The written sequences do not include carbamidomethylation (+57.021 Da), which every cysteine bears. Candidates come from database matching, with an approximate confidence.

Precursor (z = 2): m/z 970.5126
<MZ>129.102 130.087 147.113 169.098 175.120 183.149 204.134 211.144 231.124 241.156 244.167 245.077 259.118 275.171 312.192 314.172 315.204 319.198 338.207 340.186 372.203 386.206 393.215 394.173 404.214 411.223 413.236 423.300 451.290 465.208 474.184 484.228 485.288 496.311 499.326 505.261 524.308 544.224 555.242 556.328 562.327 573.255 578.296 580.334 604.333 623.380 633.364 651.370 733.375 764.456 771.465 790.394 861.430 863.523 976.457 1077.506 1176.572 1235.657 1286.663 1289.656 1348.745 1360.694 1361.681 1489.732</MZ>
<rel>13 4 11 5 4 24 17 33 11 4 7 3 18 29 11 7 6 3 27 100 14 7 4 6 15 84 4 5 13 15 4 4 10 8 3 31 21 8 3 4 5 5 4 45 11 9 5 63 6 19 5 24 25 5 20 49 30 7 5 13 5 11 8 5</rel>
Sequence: (+27.99)-VLPLEALVTDAGEVTEAGK (0.90)
Modifications: formylation on the N-terminus
Molecular formula: C85H142N20O31
Calculated mass: 1939.0150 Da
Precursor error: -2.2 ppm
Share of listed intensity explained: 81%
Cleavages seen: 17 of 18
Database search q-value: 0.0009
From protein: Stalled ribosome sensor GCN1 (GCN1, Q92616)
Order not shown by the fragments: V1-L2
Annotated peaks: 340.19: internal PLE, 411.22: internal PLEA, 651.37: b(6)+, 1077.51: y(11)+, 580.33: b(5)+, 211.14: internal LP, 505.26: y(5)+, 1176.57: y(12)+, 275.17: y(3)+, 338.21: b(3)+, 861.43: y(9)+, 790.39: y(8)+, 183.15: internal LP-CO, 524.31: internal PLEAL, 976.46: y(10)+, 764.46: b(7)+, 204.13: y(2)+, 404.21: y(4)+, 451.29: b(4)+, 129.10: y(1)-H2O+, 1289.66: y(13)+, 1360.69: y(14)+, 604.33: y(6)+, 147.11: y(1)+, 623.38: a(6)+, 314.17: internal LEA, 386.21: y(4)-H2O+, 733.38: y(7)+, 863.52: b(8)+, 633.36: b(6)-H2O+, 423.30: a(4)+, 1489.73: y(15)+, 562.33: b(5)-H2O+, 241.16: b(2)+, 413.24: internal EALV, 130.09: y(1)-NH3+

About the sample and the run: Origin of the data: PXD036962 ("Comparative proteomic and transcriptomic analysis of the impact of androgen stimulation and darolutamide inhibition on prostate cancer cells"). Sample: Homo sapiens. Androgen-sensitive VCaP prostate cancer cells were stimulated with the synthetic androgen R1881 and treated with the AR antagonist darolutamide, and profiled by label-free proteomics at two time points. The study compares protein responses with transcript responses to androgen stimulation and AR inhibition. VCaP cells lysed in 5% SDS, trypsin digestion (S-trap), high-pH reverse phase fractionation into 6 fractions, 2 h nanoLC-MS/MS on Q Exactive Plus, label-free quantification with MaxQuant. Conditions of this sample: strain: VCaP; material: prostate cancer cell line. Digested with trypsin. Spectra were acquired by HCD fragmentation; the instrument was Q Exactive Plus.